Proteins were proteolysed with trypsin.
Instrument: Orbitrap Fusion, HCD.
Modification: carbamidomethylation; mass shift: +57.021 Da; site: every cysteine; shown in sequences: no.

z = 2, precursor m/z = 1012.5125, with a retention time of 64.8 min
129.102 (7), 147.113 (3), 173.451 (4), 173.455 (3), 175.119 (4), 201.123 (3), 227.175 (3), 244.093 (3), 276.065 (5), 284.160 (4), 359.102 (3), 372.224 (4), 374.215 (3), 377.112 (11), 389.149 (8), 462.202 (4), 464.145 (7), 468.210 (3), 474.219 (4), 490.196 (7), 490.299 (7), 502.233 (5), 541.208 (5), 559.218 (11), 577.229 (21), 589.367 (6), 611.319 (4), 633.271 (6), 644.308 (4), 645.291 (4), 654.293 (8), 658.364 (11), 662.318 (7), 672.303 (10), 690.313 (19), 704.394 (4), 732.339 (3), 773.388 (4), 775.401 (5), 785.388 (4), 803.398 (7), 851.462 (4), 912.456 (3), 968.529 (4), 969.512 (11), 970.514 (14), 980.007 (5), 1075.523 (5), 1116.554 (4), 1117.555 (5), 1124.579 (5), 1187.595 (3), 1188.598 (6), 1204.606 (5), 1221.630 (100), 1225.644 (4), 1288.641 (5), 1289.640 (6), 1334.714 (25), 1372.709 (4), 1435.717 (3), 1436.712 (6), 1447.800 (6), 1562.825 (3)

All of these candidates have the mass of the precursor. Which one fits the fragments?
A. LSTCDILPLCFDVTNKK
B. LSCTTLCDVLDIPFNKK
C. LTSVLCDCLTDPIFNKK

Candidate A. Count of matched b and y ions: 17 for A, 5 for B and 1 for C.

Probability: 0.99
Interpreted peaks: 147.113 y(1) | 490.299 y(4) | 589.367 y(5) | 704.394 y(6) | 851.462 y(7) | 1124.579 y(9) | 1221.630 y(10) | 611.319 y(10)++ | 1334.714 y(11) | 1447.800 y(12) | 1562.825 y(13) | 912.456 y(15)++ | 201.123 b(2) | 462.202 b(4) | 577.229 b(5) | 690.313 b(6) | 803.398 b(7) | 129.102 y(1)-H2O | 372.224 y(3)-NH3 | 1204.606 y(10)-NH3 | 284.160 b(3)-H2O | 559.218 b(5)-H2O | 672.303 b(6)-H2O | 785.388 b(7)-H2O | 662.318 a(6) | 775.401 a(7) | 227.175 int IL | 276.065 int CD | 359.102 int TCD-H2O | 377.112 int TCD | 389.149 int CDI | 464.145 int STCD | 490.196 int TCDI | 502.233 int CDIL | 633.271 int PLCFD | 732.339 int PLCFDV